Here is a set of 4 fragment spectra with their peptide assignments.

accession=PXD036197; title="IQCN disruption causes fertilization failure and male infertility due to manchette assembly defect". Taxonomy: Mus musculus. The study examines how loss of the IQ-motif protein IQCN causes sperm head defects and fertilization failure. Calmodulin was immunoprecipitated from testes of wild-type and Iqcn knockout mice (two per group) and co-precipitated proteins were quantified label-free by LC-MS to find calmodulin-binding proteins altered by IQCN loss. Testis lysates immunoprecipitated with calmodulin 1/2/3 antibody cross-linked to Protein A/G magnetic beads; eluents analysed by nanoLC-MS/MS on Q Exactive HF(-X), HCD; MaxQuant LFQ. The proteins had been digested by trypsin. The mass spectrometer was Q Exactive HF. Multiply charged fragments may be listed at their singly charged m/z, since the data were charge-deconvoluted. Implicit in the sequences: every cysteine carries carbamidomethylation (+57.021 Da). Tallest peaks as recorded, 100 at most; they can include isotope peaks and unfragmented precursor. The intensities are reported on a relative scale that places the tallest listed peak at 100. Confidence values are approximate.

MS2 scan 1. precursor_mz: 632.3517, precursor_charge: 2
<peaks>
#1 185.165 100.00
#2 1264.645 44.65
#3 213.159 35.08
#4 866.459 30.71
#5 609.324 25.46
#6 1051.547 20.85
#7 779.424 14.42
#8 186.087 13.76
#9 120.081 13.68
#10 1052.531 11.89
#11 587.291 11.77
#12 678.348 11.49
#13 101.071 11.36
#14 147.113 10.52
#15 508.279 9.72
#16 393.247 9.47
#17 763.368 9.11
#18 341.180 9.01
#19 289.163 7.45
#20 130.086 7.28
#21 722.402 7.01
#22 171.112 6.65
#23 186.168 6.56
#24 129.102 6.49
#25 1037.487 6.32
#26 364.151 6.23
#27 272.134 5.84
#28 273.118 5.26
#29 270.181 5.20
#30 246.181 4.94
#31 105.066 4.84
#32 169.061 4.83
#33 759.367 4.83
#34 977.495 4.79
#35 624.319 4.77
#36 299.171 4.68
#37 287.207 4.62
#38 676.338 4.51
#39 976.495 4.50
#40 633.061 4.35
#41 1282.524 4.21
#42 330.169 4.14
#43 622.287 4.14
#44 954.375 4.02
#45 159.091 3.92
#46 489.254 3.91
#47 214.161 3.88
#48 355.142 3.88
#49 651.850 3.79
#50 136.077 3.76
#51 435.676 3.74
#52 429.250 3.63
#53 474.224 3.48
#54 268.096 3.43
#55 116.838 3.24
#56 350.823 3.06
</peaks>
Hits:
  VLGQSGITDFVK | confident, 99%
Cleavage: one end was not made by the enzyme
Identified fragments: {"185.17": "a2", "213.16": "b2", "866.46": "y8", "609.32": "y5", "1051.55": "y10", "779.42": "y7", "186.09": "int GQ", "120.08": "immonium F", "101.07": "immonium Q", "147.11": "y1", "508.28": "y4", "393.25": "y3", "130.09": "y1-NH3", "722.40": "y6", "171.11": "int LG", "186.17": "a2 isotope", "129.10": "y1-H2O", "364.15": "int TDF", "273.12": "int GQS", "270.18": "b3", "246.18": "y2", "977.50": "y9-NH3", "299.17": "int LGQ", "976.50": "y9-H2O", "489.25": "y9-NH3++", "214.16": "b2 isotope"}

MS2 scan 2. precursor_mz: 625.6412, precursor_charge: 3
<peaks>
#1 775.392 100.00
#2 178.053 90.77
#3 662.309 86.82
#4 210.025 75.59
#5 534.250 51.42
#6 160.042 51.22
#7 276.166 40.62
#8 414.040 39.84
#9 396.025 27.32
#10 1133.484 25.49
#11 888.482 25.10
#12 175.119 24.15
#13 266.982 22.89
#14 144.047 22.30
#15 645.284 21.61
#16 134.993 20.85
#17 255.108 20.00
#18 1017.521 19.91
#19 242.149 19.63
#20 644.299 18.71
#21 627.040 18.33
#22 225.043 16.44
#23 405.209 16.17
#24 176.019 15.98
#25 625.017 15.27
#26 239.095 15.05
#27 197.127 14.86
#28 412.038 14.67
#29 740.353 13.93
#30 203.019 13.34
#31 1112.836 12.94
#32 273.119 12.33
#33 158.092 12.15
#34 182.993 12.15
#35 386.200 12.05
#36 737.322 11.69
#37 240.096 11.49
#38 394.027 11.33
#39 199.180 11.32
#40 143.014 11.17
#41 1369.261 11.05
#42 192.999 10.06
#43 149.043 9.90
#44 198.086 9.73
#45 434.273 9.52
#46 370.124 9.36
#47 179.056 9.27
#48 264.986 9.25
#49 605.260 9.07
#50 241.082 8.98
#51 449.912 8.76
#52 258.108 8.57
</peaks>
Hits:
  GSQLQDTQELLQEETR | confident, 99%
Cleavage: one end was not made by the enzyme
Identified fragments: {"775.39": "y6", "662.31": "y5", "534.25": "y4", "276.17": "y2", "888.48": "y7", "175.12": "y1", "645.28": "y5-NH3", "255.11": "b3-H2O", "1017.52": "y8", "242.15": "int QL", "644.30": "y5-H2O", "405.21": "y3", "273.12": "b3", "158.09": "y1-NH3", "386.20": "b4", "240.10": "int QE-H2O", "258.11": "int QE"}

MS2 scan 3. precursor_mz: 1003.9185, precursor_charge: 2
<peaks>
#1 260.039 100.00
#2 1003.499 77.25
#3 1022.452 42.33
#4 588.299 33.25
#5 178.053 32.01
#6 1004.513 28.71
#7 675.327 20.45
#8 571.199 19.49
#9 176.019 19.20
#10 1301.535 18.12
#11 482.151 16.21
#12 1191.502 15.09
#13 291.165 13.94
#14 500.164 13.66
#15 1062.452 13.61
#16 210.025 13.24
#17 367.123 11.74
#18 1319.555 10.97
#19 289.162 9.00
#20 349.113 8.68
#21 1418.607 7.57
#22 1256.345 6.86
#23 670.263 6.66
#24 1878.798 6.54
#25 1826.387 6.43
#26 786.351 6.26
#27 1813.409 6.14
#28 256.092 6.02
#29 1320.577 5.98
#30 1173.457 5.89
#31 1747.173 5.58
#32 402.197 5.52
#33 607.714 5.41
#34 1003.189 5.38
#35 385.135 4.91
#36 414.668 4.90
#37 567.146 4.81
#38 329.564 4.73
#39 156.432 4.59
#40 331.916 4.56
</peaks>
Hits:
  EN[Deamidated]GTDAVQEEEESPAEGSK | probable, 90%
Identified fragments: {"588.30": "y6", "675.33": "y7", "571.20": "b6-H2O", "1301.54": "y12-H2O", "1191.50": "y11", "291.17": "y3", "500.16": "b5-H2O", "1062.45": "y10", "1319.56": "y12", "1418.61": "y13", "670.26": "b7-H2O", "786.35": "y8-H2O", "402.20": "y4-H2O", "385.14": "b4-H2O"}

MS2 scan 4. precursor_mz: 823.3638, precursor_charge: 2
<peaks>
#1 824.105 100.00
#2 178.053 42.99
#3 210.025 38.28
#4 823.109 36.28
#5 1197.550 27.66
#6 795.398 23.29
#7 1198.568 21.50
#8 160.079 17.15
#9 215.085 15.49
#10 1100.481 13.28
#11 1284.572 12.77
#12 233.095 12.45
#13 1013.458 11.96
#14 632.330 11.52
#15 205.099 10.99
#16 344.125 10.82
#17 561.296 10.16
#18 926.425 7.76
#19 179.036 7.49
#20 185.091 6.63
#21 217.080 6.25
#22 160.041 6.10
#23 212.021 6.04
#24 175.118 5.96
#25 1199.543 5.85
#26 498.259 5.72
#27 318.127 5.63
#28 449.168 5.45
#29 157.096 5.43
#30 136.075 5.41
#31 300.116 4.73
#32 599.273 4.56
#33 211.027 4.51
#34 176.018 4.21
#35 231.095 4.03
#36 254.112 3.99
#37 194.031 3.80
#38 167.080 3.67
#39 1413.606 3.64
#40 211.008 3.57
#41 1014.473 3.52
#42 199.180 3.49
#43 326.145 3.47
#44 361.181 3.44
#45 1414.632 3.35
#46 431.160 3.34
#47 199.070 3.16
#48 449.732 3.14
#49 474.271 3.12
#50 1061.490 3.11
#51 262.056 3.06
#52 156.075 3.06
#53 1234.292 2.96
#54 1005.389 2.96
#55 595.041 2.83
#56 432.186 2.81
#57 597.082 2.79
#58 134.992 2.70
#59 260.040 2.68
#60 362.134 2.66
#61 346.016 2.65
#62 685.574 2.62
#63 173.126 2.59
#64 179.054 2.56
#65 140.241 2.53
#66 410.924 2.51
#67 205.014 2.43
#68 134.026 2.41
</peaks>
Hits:
  MTQ[Deamidated]SPSSMYASLGER | confident, 99%
Identified fragments: {"1197.55": "y11", "795.40": "y7", "215.09": "b2-H2O", "1100.48": "y10", "1284.57": "y12", "233.10": "b2", "1013.46": "y9", "632.33": "y6", "205.10": "a2", "344.13": "b3-H2O", "561.30": "y5", "926.43": "y8", "185.09": "int SP", "217.08": "int Q[Deamidated]S", "175.12": "y1", "318.13": "int TQ[Deamidated]S", "449.17": "b4", "157.10": "int SP-CO", "136.08": "immonium Y", "300.12": "int TQ[Deamidated]S-H2O", "599.27": "y11++", "231.10": "int TQ[Deamidated]", "167.08": "int SP-H2O", "1413.61": "y13", "361.18": "y3", "431.16": "b4-H2O", "199.07": "int Q[Deamidated]S-H2O", "474.27": "y4", "362.13": "b3"}